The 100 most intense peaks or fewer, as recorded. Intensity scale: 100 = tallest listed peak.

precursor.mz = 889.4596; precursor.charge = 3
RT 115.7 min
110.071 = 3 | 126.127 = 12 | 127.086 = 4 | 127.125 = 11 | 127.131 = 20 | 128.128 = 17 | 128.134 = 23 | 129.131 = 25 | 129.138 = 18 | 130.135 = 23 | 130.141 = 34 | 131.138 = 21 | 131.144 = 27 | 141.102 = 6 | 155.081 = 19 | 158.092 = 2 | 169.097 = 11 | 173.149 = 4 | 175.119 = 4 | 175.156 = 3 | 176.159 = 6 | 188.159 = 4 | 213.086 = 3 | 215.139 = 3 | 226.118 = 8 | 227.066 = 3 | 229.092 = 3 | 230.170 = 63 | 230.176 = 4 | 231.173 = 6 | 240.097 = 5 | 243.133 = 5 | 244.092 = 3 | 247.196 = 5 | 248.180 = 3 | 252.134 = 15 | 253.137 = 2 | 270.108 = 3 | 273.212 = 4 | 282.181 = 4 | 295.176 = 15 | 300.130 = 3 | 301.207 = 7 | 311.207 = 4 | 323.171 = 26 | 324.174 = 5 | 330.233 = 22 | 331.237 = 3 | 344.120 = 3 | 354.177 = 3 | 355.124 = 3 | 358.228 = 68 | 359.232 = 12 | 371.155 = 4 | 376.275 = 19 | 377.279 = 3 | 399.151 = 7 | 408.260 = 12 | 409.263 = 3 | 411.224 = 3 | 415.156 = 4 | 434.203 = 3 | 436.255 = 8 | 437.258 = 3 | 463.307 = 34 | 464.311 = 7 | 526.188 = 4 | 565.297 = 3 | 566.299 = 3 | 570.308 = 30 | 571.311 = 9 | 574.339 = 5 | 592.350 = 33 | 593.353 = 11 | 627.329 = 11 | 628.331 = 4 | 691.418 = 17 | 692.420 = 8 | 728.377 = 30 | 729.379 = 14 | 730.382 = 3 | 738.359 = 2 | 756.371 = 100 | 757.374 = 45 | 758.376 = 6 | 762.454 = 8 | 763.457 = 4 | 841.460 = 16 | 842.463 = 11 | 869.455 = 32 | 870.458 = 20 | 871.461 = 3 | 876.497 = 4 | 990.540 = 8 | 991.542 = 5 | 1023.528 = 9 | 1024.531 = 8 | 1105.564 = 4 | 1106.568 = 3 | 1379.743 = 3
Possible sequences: {"[TMT6plex]-QPDGEIPGPALEQDGGNAVESK[TMT6plex]": "confident"}
Backbone bonds with an ion: 14 of 21
Marked peaks:
756.37	b5
358.23	b1
230.17	cleaved tag
757.37	b5+i
130.14	reporter
463.31	y2
592.35	y3
869.46	b6
728.38	a5
570.31	b3
131.14	reporter
323.17	int PGPA
129.13	reporter
128.13	reporter
130.14	reporter
330.23	a1
131.14	reporter
870.46	b6+i
127.13	reporter
155.08	int PG
376.28	y1
129.14	reporter
128.13	reporter
691.42	y4
841.46	a6
252.13	int PGP
729.38	a5+i
126.13	reporter
359.23	b1+i
169.10	int PA
593.35	y3+i
127.13	reporter
842.46	a6+i
627.33	b4
1023.53	b8
571.31	b3+i
226.12	int GPA
762.45	y5
990.54	y8
692.42	y4+i
436.26	int PGPAL
1024.53	b8+i
464.31	y2+i
399.15	int PDGE
758.38	b5+2i
141.10	int PA-CO
231.17	cleaved tag+i
243.13	int EI
324.17	int PGPA+i
574.34	y3-H2O
991.54	y8+i
763.46	y5+i
282.18	int PAL
876.50	y6
1105.56	y9
628.33	b4+i
127.09	int PG-CO
565.30	int PGPALE
270.11	int PDG
730.38	a5+2i
377.28	y1+i
229.09	int GGN
300.13	int GGNA
244.09	int QD
1106.57	y9+i
344.12	int DGGN
213.09	int PD
331.24	a1+i
437.26	int PGPAL+i
215.14	int EI-CO
871.46	b6+2i
411.22	int PALE
738.36	b5-H2O
253.14	int PGP+i

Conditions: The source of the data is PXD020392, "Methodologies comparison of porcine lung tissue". Species: Sus scrofa domesticus. Conditions of this sample: material: lung tissue; tmt mix: control and hydrogen sulfide inhalation lung samples; fraction: fraction 4. Proteins were cut into peptides with trypsin. Instrument = Orbitrap Fusion Lumos; fragmentation = HCD.